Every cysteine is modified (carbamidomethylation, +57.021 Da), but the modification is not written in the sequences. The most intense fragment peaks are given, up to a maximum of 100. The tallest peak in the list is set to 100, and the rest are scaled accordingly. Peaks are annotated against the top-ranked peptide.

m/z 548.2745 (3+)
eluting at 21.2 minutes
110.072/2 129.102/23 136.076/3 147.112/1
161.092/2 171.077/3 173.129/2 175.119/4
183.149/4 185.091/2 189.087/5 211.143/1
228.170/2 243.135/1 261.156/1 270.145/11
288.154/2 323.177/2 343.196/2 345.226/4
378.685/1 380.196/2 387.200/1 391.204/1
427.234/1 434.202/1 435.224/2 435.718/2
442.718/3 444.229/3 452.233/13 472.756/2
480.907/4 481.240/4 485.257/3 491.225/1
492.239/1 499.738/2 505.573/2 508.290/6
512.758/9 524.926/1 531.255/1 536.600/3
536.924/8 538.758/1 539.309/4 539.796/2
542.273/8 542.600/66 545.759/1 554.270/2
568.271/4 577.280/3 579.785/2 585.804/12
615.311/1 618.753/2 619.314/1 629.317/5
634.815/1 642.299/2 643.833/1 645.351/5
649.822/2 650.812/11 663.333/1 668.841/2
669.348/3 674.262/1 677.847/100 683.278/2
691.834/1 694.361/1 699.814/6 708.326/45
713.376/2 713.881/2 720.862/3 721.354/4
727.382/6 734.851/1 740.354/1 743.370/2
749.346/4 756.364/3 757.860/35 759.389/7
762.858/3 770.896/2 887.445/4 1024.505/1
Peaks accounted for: 175.119 (y1 +R); 345.226 (y3 +GI); 508.290 (y4 +Y); 645.351 (y5 +H); 323.177 (y5^2+); 759.389 (y6 +N); 380.196 (y6^2+); 887.445 (y7 +Q); 444.229 (y7^2+); 1024.505 (y8 +H); 512.758 (y8^2+); 577.280 (y9^2+ +E); 650.812 (y10^2+ +F); 708.326 (y11^2+ +D); 757.860 (y12^2+ +V); 505.573 (y12^3+); 228.170 (b2 +KV); 343.196 (b3 +D); 619.314 (b5 +FE); 756.364 (b6 +H); 378.685 (b6^2+); 442.718 (b7^2+ +Q); 499.738 (b8^2+ +N); 568.271 (b9^2+ +H); 734.851 (b12^2+ +YGI); 435.718 (y7-17^2+); 642.299 (y10-17^2+); 699.814 (y11-17^2+); 749.346 (y12-17^2+); 211.143 (b2-17); 434.202 (b7-17^2+); 491.225 (b8-17^2+); 542.273 (precursor-18^3+); 542.600 (precursor-17^3+); 110.072 (immonium H); 136.076 (immonium Y)
Peptide: KVDFEHQNHYGIR
Estimated confidence: 99%
Alternative assignments: -
PTMs: none | Formula: C73H107N23O21 | Calculated monoisotopic mass: 1641.8012 Da | Precursor error: +0.3 ppm | Share of listed intensity explained: 48% | Backbone bonds with an ion: 11 of 12 | Order not fixed by the main ion series: G11-I12

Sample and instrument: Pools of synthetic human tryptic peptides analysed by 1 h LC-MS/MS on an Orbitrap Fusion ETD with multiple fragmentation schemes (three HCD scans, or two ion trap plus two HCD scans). Sample conditions: run type: standard. MS2 fragmentation method: HCD. The sample consists of synthetic peptides.